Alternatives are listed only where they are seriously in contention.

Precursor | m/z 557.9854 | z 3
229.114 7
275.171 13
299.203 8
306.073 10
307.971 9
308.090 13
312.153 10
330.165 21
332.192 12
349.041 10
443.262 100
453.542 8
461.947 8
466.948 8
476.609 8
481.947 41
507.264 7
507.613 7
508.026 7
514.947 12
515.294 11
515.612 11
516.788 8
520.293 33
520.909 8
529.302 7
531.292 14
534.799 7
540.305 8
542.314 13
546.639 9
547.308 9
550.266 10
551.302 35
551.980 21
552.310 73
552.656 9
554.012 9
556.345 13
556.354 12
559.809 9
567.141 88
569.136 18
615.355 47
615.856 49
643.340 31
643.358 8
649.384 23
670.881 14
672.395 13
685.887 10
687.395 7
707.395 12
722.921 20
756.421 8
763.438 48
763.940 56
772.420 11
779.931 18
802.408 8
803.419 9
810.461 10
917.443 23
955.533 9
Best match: LDTIKSNLDRALGKQ 99%
Mods: none | Molecular formula: C71H126N22O24 | Theoretical neutral mass: 1670.9315 Da | Precursor mass error: +1.7 ppm | Intensity explained: 51% | Cleavages seen: 10 of 14 | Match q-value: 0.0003 | Source protein: Isocitrate dehydrogenase [NADP], mitochondrial (Idh2, P54071) | Taxon: Mus musculus
Assigned peaks:
229.114 → b2
275.171 → y2
312.153 → b3-H2O
330.165 → b3
332.192 → y3
443.262 → b8²⁺
481.947 → y13³⁺
520.293 → y14³⁺
551.302 → y10²⁺
551.980 → precursor-H2O³⁺
552.310 → precursor-NH3³⁺
615.355 → y11²⁺
615.856 → y11²⁺ iso1
670.881 → b12²⁺
763.438 → b14²⁺
763.940 → b14²⁺ iso1
772.420 → b7
779.931 → y14²⁺

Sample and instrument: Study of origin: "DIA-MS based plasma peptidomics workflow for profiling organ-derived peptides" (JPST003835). The biological source of the sample is Mus musculus. Recorded for this sample: material: muscle; extract: endogenous peptide extract. The peptides were measured without protease digestion. For these measurements the instrument was timsTOF HT.